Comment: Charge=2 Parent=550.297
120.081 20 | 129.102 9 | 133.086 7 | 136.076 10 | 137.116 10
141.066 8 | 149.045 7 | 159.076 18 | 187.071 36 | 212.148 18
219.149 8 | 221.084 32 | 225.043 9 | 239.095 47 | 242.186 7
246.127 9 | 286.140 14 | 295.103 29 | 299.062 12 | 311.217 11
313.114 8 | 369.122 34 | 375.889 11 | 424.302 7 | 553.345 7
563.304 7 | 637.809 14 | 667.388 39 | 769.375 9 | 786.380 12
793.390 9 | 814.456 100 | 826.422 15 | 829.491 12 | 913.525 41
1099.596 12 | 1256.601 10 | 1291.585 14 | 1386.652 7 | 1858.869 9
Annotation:
m/z 212.148: y2
m/z 311.217: y3
m/z 424.302: y4
m/z 553.345: y5
m/z 667.388: y6
m/z 814.456: y7
m/z 913.525: y8
m/z 187.071: b2
m/z 286.140: b3
m/z 137.116: y1-18
m/z 159.076: a2
m/z 1099.596: prec
m/z 120.081: imm(F)
Candidate: GEVFNELVGK(+8) [0.99]
Modifications: a heavy SILAC label on K10; Formula: C43[13C]6H78N10[15N]2O16; Theoretical neutral mass: 1098.5801 Da; Matched intensity: 48%; Bonds covered: 7 of 9; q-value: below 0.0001; Species: Homo sapiens; Observed mass: 1098.579 Da; Stretches of unproven order: G1-E2, G9-K10

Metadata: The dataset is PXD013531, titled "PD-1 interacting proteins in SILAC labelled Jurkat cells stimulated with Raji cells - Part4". This one is from Homo sapiens. Enzyme used for proteolysis: trypsin. Instrument | Orbitrap Fusion Lumos. Fragment peaks have been charge-reduced to 1+ wherever their charge could be determined.